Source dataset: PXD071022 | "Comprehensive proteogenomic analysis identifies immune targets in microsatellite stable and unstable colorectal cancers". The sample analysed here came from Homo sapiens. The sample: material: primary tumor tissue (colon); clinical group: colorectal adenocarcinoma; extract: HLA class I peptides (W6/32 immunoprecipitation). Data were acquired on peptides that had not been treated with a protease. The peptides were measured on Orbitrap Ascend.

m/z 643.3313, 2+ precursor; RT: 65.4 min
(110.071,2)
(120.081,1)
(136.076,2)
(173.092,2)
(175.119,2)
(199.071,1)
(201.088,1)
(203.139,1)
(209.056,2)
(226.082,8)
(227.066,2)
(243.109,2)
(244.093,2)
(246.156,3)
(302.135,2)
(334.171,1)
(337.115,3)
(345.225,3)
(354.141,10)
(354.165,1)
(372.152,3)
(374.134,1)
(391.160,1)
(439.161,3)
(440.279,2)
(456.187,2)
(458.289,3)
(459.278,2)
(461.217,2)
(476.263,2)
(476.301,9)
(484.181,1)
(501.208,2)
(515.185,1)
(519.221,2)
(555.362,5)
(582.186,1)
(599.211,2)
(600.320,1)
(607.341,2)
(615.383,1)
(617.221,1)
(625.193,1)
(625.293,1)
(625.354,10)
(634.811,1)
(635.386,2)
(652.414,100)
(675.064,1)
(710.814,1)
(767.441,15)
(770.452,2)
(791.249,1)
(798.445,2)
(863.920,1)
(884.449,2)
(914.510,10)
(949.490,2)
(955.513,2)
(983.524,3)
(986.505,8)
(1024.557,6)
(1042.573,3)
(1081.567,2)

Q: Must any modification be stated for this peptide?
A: No, none.

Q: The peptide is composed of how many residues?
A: The peptide has 11 residues.

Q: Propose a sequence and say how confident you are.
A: ENQFDPPIVAR (confidence 0.99)

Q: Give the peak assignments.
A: 120.081 (F immonium); 175.119 (y(1)); 226.082 (b(2)-H2O); 227.066 (b(2)-NH3); 243.109 (internal NQ); 244.093 (b(2)); 246.156 (y(2)); 345.225 (y(3)); 354.141 (b(3)-H2O); 372.152 (b(3)); 391.160 (internal QFD); 501.208 (b(4)-H2O); 519.221 (b(4)); 555.362 (y(5)); 617.221 (b(5)-NH3); 634.811 (parent-NH3²⁺); 635.386 (y(6)-NH3); 652.414 (y(6)); 767.441 (y(7)); 914.510 (y(8)); 1024.557 (y(9)-H2O); 1042.573 (y(9))

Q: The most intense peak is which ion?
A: The m/z 652.414 peak is y(6), meaning the last 6 residues (PPIVAR), charge 1+.

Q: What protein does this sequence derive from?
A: Coagulation factor V (F5, P12259), residues 2029 to 2039.

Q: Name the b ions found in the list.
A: b2, b3 and b4.

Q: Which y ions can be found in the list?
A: y1, y2, y3, y5, y6, y7, y8 and y9.